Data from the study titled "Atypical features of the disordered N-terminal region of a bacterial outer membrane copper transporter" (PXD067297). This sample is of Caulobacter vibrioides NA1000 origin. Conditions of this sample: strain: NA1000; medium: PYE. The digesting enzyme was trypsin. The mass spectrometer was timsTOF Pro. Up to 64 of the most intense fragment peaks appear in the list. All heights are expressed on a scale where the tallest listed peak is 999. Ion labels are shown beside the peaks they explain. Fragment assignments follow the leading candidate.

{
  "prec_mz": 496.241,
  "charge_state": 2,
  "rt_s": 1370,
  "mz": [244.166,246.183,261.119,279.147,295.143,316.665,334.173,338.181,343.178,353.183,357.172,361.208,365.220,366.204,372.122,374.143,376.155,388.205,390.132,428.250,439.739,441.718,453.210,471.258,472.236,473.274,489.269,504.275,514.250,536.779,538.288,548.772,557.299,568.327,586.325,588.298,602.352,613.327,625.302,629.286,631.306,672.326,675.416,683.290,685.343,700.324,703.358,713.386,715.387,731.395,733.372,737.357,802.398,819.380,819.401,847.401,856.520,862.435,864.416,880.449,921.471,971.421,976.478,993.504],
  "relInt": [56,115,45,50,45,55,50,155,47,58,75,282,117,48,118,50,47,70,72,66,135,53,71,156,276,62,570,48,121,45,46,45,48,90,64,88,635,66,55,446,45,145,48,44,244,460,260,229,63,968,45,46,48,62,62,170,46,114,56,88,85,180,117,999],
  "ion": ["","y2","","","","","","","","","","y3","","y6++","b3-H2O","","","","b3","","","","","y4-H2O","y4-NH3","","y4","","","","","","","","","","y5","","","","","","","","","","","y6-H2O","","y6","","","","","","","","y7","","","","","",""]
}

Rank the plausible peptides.
EMELQDVK
Certainty: very high, 99%
Next best: none in contention
Likely also present: TDVHIHVPDGATPK (3+, m/z 496.26): y2 at 244.166; b4 at 453.210; y5 at 473.274; y6 at 588.298; b6 at 703.358